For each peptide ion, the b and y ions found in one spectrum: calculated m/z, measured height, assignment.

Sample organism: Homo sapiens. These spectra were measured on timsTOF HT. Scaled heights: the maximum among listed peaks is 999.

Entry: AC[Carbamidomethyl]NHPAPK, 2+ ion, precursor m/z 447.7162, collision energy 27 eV
232.075 440 b2
244.166 432 y2
412.255 923 y4
483.177 999 b4
549.314 339 y5
651.267 296 b6
663.357 508 y6
748.320 432 b7
823.388 567 y7

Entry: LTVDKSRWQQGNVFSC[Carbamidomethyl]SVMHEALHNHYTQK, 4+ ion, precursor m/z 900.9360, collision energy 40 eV
314.207 551 b3
376.219 401 y3
429.234 644 b4
493.775 887 b8^2
539.282 579 y4
557.329 719 b5
620.807 896 y10^2
644.361 541 b6
650.344 383 b11^2
676.341 392 y5
707.365 504 b12^2
756.900 999 b13^2
790.384 784 y6
830.434 467 b14^2
847.907 625 y14^2
927.443 486 y7
927.922 971 y15^2
971.438 514 y16^2
1040.527 448 y8
1044.973 821 y17^2
1047.015 934 b18^2
1094.507 803 y18^2
1111.564 691 y9
1112.536 616 b19^2
1180.039 532 y20^2
1181.065 607 b20^2

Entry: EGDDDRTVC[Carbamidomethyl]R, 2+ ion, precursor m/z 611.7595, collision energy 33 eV
335.150 999 y2
434.218 529 y3
535.266 813 y4
688.253 421 b6
789.301 294 b7
888.369 304 b8
1048.400 362 b9

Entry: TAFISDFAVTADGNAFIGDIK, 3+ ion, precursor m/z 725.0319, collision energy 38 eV
260.197 999 y2
432.245 684 y4
545.329 459 y5
635.304 270 b6
692.398 396 y6
763.435 315 y7
827.410 288 y16^2
853.409 351 b8
934.499 729 y9
1221.611 225 y12

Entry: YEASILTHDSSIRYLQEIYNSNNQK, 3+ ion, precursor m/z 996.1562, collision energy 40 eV
293.113 500 b2
564.266 984 b5
677.350 735 b6
704.332 455 y6
835.418 999 y13^2
875.444 646 b15^2
915.457 441 b8
939.473 823 b16^2
980.480 470 y8
1036.506 426 y17^2
1109.522 602 y9
1155.559 455 y19^2
1212.101 764 y20^2
1268.643 485 y21^2

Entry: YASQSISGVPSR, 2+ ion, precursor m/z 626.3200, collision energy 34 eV
235.108 96 b2
262.151 97 y2
322.140 55 b3
359.204 479 y3
450.198 112 b4
458.272 65 y4
515.294 358 y5
537.230 290 b5
602.326 999 y6
650.314 127 b6
715.410 347 y7
737.346 47 b7
794.368 93 b8
802.442 650 y8
893.436 45 b9
930.500 71 y9
1017.532 316 y10
1088.569 54 y11

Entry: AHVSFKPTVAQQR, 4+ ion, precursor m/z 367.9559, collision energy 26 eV
303.178 406 y2
308.172 900 b3
395.204 593 b4
431.236 702 y3
434.737 999 b8^2
464.272 318 y8^2
502.273 637 y4
542.272 505 b5
581.322 746 y10^2
702.389 494 y6

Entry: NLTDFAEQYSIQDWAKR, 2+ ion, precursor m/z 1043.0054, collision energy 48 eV
374.251 865 y3
560.330 686 y4
591.277 805 b5
662.314 999 b6
675.357 581 y5
791.357 656 b7
803.416 567 y6
916.500 924 y7
1003.532 805 y8
1082.479 462 b9
1294.654 507 y10

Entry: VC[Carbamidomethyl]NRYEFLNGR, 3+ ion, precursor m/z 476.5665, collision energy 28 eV
346.183 389 y3
459.267 427 y4
485.216 302 b7^2
527.775 400 y8^2
530.250 135 b4
584.797 659 y9^2
606.336 486 y5
664.812 999 y10^2
693.314 167 b5
735.378 454 y6
822.356 292 b6
898.442 173 y7
969.425 178 b7

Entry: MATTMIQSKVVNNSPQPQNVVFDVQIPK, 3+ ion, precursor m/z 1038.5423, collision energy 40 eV
244.166 366 y2
357.250 149 y3
405.180 202 b4
485.308 120 y4
496.749 141 b9^2
536.221 208 b5
546.283 170 b10^2
584.377 214 y5
649.305 469 b6
692.385 777 y12^2
699.404 331 y6
709.860 196 b13^2
753.376 117 b14^2
756.414 161 y13^2
777.363 275 b7
801.903 217 b15^2
804.941 999 y14^2
846.472 114 y7
848.457 202 y15^2
864.395 132 b8
865.932 272 b16^2
905.478 123 y16^2
914.458 264 b17^2
945.540 325 y8
962.500 325 y17^2
978.487 275 b18^2
992.490 275 b9
1012.034 179 y18^2
1035.509 190 b19^2
1044.609 120 y9
1061.568 108 y19^2
1085.043 164 b20^2
1091.559 246 b10
1125.616 264 y20^2
1134.577 149 b21^2
1158.652 129 y10
1169.132 351 y21^2
1190.627 100 b11
1208.112 261 b22^2
1233.161 144 y22^2
1265.625 231 b23^2
1286.710 123 y11
1289.703 155 y23^2
1304.670 229 b12
1355.223 234 y24^2
1379.189 135 b25^2
1383.763 190 y12
1418.713 120 b13
1435.731 167 b26^2
1456.271 108 y26^2
1505.745 114 b14
1608.874 223 y14

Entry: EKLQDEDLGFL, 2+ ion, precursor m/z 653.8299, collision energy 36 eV
258.145 80 b2
279.170 357 y2
336.192 74 y3
371.229 111 b3
449.276 68 y4
499.287 216 b4
614.314 278 b5
693.345 42 y6
743.357 94 b6
808.372 43 y7
858.384 319 b7
936.431 54 y8
971.468 121 b8
1028.490 999 b9
1049.515 51 y9
1175.558 128 b10

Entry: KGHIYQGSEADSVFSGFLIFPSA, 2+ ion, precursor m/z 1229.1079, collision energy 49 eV
274.140 530 y3
323.183 206 b3
421.208 999 y4
436.267 333 b4
534.292 615 y5
599.330 291 b5
647.376 446 y6
727.389 183 b6
784.410 263 b7
851.466 431 y8
871.442 164 b8
938.498 333 y9
1000.485 216 b9
1071.522 113 b10
1085.567 225 y10
1186.549 183 b11
1271.667 164 y12
1273.581 244 b12
1372.649 263 b13
1519.718 263 b14
1606.750 305 b15

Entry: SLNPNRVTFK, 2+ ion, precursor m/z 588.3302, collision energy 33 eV
201.123 560 b2
294.181 439 y2
395.229 445 y3
494.297 344 y4
650.398 267 y5
682.363 267 b6
764.441 604 y6
781.432 579 b7
861.494 706 y7
882.479 585 b8
975.537 999 y8
1029.548 331 b9
1088.621 235 y9